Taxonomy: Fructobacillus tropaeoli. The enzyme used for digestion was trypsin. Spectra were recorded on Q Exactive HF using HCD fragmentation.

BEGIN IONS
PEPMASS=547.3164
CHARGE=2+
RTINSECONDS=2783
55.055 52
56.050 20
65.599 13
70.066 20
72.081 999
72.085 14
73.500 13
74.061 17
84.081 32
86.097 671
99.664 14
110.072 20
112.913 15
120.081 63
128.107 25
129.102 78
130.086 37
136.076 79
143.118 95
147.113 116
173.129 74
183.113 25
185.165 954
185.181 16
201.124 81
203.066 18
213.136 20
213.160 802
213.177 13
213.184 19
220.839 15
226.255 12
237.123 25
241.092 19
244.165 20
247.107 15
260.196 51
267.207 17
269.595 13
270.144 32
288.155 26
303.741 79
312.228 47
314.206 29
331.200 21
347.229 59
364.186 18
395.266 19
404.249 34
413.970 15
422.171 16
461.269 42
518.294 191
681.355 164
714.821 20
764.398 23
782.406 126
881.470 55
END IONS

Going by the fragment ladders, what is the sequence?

The precursor at m/z 547.3164, charge 2+, has a neutral mass of 1092.618 Da.

The y-ion series, read from the C-terminus, with a start of 19.018 (water plus a proton):
y1 147.113: +128.095 = K
y2 260.196: +113.083 = L/I
y3 347.229: +87.033 = S
y4 404.249: +57.020 = G
y5 461.269: +57.020 = G
y6 518.294: +57.025 = G
y7 681.355: +163.061 = Y
y8 782.406: +101.051 = T
y9 881.470: +99.064 = V
Step from the last y ion to MH+: 212.16 = a gap (could be L/I + V, in either order)

Stepping through the b ions from the N-terminus, beginning from a proton (1.007):
b2 213.160: +212.153 = a gap (could be L/I + V, in either order)
b3 312.228: +99.068 = V

Putting the steps together: (212.153 Da)VTYGGGSLK. This is not a full sequence. I and L are not distinguished.

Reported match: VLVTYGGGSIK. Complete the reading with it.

- VL: calculated 212.152, observed 212.153
Calculated mass 1092.618 Da; observed 1092.618 Da.

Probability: 0.99
What each peak is:
147.113 → y1
260.196 → y2
347.229 → y3
404.249 → y4
461.269 → y5
518.294 → y6
681.355 → y7
782.406 → y8
881.470 → y9
213.160 → b2
312.228 → b3
129.102 → y1-H2O
130.086 → y1-NH3
764.398 → y8-H2O
395.266 → b4-H2O
185.165 → a2
173.129 → VT-CO internal
183.113 → VT-H2O internal
201.124 → VT internal
314.206 → LVT internal
364.186 → VTY internal
72.081 → imm. V
74.061 → imm. T
84.081 → imm. K-NH3
86.097 → imm. L/I
136.076 → imm. Y